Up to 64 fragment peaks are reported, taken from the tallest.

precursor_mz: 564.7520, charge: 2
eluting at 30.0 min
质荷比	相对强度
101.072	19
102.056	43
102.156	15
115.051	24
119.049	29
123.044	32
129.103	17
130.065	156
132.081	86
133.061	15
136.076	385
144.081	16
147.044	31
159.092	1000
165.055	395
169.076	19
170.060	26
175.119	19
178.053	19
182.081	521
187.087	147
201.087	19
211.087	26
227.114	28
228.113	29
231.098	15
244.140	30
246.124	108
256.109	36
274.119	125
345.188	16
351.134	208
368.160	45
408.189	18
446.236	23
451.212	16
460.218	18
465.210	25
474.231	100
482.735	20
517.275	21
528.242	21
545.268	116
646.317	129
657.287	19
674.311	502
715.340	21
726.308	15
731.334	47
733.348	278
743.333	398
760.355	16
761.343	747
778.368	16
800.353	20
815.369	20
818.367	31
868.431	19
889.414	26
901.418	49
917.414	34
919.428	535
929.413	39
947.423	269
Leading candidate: SRTEAESWY
Posterior probability: 0.99
Theoretical neutral mass: 1127.4884 Da
Explained intensity: 77%
Cleavages seen: 7 of 8
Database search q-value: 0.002
Protein's organism: Homo sapiens
Residues the ladder does not order: S1-R2
Peak labels: {"imm E": 102.056, "imm Y": 136.076, "imm W": 159.092, "y1": 182.081, "internal EA": 201.087, "b2-NH3": 227.114, "internal TE": 231.098, "b2": 244.140, "internal SW-CO": 246.124, "internal SW-H2O": 256.109, "internal SW": 274.119, "b3": 345.188, "y2": 368.160, "a4": 446.236, "b8-H2O++": 465.210, "b4": 474.231, "a5": 517.275, "b5-NH3": 528.242, "b5": 545.268, "a6": 646.317, "b6-NH3": 657.287, "b6": 674.311, "a7": 733.348, "b7-H2O": 743.333, "b7": 761.343, "a8": 919.428, "b8-H2O": 929.413, "b8": 947.423}

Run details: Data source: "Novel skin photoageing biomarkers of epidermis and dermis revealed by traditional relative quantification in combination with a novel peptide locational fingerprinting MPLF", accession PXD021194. The material is from Homo sapiens. Experimental condition: material: skin epidermis. Peptides were generated by digestion with trypsin. The instrument in this experiment was Q Exactive; ions were fragmented by HCD.